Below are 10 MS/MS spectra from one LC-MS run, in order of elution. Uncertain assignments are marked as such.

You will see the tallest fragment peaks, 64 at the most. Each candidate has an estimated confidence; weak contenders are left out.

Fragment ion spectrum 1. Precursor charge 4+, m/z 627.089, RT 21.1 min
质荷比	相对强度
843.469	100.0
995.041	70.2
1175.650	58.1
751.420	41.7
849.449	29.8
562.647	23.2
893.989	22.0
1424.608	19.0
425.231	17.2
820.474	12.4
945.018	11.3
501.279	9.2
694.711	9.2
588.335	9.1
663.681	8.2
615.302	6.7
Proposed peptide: TTTNVTTTPSPTKPTKPETFISR 0.90
PTMs: none | Theoretical neutral mass: 2504.3122 Da | Cleavages seen: 6 of 22 | Specificity: one end was not made by the enzyme
Matched peaks:
- 425.231: y(7)²⁺
- 501.279: y(13)³⁺
- 562.647: y(15)³⁺
- 588.335: y(10)²⁺
- 663.681: y(18)³⁺
- 751.420: y(13)²⁺
- 843.469: y(15)²⁺
- 849.449: y(7)
- 893.989: y(16)²⁺
- 995.041: y(18)²⁺
- 1175.650: y(10)

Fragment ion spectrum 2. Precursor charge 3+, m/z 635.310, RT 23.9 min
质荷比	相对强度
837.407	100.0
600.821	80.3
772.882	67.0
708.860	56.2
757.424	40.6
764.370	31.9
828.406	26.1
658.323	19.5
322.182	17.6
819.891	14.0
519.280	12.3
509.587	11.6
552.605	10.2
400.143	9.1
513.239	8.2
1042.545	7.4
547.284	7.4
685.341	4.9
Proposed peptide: DLEQTDYPVRHPEFR as its M+2 isotope 0.90
PTMs: none | Theoretical neutral mass: 1900.9068 Da | Cleavages seen: 8 of 14
Matched peaks:
- 322.182: y(2)
- 519.280: y(8)²⁺
- 600.821: y(9)²⁺
- 658.323: y(10)²⁺
- 685.341: y(5)
- 708.860: y(11)²⁺
- 764.370: y(12)-NH3²⁺
- 772.882: y(12)²⁺
- 828.406: y(13)-H2O²⁺
- 837.407: y(13)²⁺

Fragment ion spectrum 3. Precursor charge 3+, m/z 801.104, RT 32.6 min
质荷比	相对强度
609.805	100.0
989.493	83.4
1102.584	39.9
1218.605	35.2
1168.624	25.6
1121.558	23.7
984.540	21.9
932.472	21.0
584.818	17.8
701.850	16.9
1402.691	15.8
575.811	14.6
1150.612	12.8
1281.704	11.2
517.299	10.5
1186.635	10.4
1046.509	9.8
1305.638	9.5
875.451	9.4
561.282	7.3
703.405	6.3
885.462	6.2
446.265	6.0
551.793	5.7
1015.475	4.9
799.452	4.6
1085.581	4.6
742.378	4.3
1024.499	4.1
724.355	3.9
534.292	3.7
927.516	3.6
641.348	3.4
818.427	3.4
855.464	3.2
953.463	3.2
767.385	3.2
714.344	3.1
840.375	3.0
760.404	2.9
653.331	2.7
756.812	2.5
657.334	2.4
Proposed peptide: LAELSEK[Carbamidomethyl]GVTTIIGGGDSVAAVEK 0.30 / [Carbamidomethyl]-LAELSEKGVTTIIGGGDSVAAVEK 0.15 / LAELSE[Carbamidomethyl]KGVTTIIGGGDSVAAVEK 0.10 / LAE[Carbamidomethyl]LSEKGVTTIIGGGDSVAAVEK 0.10
Positional isomers that this scan does not fully resolve.
Matched peaks, taking the likeliest candidate:
- 446.265: y(4)
- 517.299: y(5)
- 534.292: b(10)-H2O²⁺
- 551.793: y(12)²⁺
- 584.818: b(11)-H2O²⁺
- 703.405: y(7)
- 818.427: y(8)
- 875.451: y(9)
- 885.462: b(8)
- 932.472: y(10)
- 984.540: b(9)
- 989.493: y(11)
- 1085.581: b(10)
- 1102.584: y(12)
- 1168.624: b(11)-H2O
- 1186.635: b(11)
- 1281.704: b(12)-H2O

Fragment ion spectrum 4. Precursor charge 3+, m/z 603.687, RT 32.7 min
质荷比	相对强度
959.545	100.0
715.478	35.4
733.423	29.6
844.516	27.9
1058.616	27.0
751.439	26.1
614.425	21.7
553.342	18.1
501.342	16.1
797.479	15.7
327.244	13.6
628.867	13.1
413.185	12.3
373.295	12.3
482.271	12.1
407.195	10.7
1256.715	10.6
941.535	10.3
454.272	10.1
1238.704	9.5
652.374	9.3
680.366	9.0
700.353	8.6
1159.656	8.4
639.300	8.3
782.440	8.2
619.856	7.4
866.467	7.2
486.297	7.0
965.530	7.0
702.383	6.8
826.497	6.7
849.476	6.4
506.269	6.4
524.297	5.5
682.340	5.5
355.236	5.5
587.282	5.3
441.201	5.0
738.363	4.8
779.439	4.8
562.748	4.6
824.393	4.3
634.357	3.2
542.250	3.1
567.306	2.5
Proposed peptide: VKVPEPTVDETIQILK 0.99
PTMs: none | Theoretical neutral mass: 1808.0295 Da | Cleavages seen: 9 of 15 | Specificity: one end was not made by the enzyme
Matched peaks:
- 327.244: b(3)
- 355.236: int IQI
- 454.272: int KVPE
- 501.342: y(4)
- 542.250: int PTVDE
- 553.342: b(5)
- 614.425: y(5)
- 619.856: y(11)-H2O²⁺
- 628.867: y(11)²⁺
- 639.300: int PEPTVD
- 715.478: y(6)
- 733.423: b(7)-H2O
- 751.439: b(7)
- 782.440: y(14)-H2O²⁺
- 826.497: y(7)-H2O
- 844.516: y(7)
- 941.535: y(8)-H2O
- 959.545: y(8)
- 965.530: b(9)
- 1058.616: y(9)
- 1159.656: y(10)
- 1238.704: y(11)-H2O
- 1256.715: y(11)

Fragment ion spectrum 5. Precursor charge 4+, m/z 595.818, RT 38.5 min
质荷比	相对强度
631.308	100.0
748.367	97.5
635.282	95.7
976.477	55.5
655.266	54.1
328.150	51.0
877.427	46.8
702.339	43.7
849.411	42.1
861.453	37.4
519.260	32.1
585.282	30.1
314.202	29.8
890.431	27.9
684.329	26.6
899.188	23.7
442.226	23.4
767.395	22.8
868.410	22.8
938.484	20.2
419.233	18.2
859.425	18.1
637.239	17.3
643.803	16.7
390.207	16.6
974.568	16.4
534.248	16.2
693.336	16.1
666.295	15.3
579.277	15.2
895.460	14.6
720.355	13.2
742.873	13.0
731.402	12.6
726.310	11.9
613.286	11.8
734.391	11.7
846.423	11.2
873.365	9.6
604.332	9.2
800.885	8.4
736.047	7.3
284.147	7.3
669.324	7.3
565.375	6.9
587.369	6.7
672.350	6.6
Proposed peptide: GVSLLLPTDVVVADKFAPDANSK with an aluminium ion in place of three protons (+23.958 Da) (unlocalised) 0.40
Matched peaks:
- 534.248: y(5)
- 565.375: b(6)-H2O
- 613.286: y(6)-H2O
- 631.308: y(6)
- 635.282: y(12)-NH3²⁺
- 643.803: y(12)²⁺
- 684.329: y(7)-H2O
- 693.336: y(13)²⁺
- 702.339: y(7)
- 742.873: y(14)²⁺
- 849.411: y(8)
- 890.431: y(17)-H2O²⁺

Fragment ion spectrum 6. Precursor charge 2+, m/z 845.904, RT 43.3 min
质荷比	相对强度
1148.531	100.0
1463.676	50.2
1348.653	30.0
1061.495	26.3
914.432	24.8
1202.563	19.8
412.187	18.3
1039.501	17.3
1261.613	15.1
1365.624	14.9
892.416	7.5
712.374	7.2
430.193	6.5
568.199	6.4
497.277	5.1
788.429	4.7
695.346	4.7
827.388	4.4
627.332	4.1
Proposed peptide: NLDSISFSDW[Dioxidation]FLSK 0.85
PTMs: dioxidation on W10 | Theoretical neutral mass: 1689.7886 Da | Cleavages seen: 8 of 13
Matched peaks:
- 412.187: b(4)-H2O
- 430.193: b(4)
- 695.346: y(5)-NH3
- 712.374: y(5)
- 827.388: y(6)
- 914.432: y(7)
- 1061.495: y(8)
- 1148.531: y(9)
- 1261.613: y(10)
- 1348.653: y(11)
- 1463.676: y(12)

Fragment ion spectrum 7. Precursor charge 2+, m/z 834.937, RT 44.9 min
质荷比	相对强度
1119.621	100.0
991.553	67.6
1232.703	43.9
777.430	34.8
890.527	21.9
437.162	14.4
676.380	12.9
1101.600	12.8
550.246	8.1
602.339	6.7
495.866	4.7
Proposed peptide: SGYELQTLTGW[Dioxidation]LLR 0.35
Matched peaks:
- 437.162: b(4)
- 550.246: b(5)
- 602.339: y(4)-NH3
- 676.380: y(5)
- 777.430: y(6)
- 890.527: y(7)
- 991.553: y(8)
- 1101.600: y(9)-H2O
- 1119.621: y(9)
- 1232.703: y(10)

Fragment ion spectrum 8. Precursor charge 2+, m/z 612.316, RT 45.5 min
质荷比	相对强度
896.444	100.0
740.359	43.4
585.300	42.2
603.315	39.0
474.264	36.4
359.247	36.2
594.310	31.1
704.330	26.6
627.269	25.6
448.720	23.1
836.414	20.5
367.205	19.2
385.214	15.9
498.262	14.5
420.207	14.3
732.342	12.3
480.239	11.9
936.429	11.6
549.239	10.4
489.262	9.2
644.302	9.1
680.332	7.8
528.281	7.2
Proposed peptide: DLVGVLEDAIR and an aluminium ion in place of three protons (+23.958 Da), position not fixed by the fragments 0.90
Matched peaks:
- 359.247: y(3)
- 367.205: b(4)-H2O
- 385.214: b(4)
- 420.207: y(7)²⁺
- 448.720: y(8)²⁺
- 474.264: y(4)
- 489.262: y(9)-H2O²⁺
- 498.262: y(9)²⁺
- 603.315: prec-H2O²⁺
- 627.269: y(5)
- 732.342: b(7)-H2O
- 740.359: y(6)
- 896.444: y(8)
- 936.429: b(9)

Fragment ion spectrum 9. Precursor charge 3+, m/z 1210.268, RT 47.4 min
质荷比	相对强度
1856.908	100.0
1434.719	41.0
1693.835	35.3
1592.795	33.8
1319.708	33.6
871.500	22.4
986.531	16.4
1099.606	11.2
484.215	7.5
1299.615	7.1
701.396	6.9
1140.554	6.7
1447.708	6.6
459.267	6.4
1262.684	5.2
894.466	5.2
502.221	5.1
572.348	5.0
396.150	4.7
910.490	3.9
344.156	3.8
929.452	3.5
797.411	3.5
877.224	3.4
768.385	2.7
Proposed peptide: QSQSAPLTVEEQIM[Oxidation]TIYTGTN[Deamidated]GYLDGLEIGQVR 0.90
PTMs: oxidation on M14 and deamidation on N21 | Theoretical neutral mass: 3627.7614 Da | Cleavages seen: 15 of 32
Matched peaks:
- 344.156: b(3)
- 459.267: y(4)
- 484.215: b(5)-H2O
- 502.221: b(5)
- 572.348: y(5)
- 701.396: y(6)
- 768.385: y(14)²⁺
- 871.500: y(8)
- 894.466: b(9)-H2O
- 986.531: y(9)
- 1099.606: y(10)
- 1262.684: y(11)
- 1319.708: y(12)
- 1434.719: y(13)
- 1592.795: y(15)
- 1693.835: y(16)
- 1856.908: y(17)

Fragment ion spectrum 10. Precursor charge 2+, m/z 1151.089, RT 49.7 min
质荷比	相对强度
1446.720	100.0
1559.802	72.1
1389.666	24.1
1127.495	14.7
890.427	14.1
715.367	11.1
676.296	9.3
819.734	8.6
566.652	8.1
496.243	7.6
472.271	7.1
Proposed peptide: NPTLSDLIGGIETVTLGDEEAR as its M+1 isotope 0.60
Matched peaks:
- 496.243: b(5)-NH3
- 676.296: y(6)
- 890.427: y(8)
- 1446.720: y(14)
- 1559.802: y(15)

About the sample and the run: Source species: Arabidopsis thaliana. Experimental condition: material: rosette leaf, StrepTactin affinity eluate. The protease here was trypsin. The instrument was Q Exactive.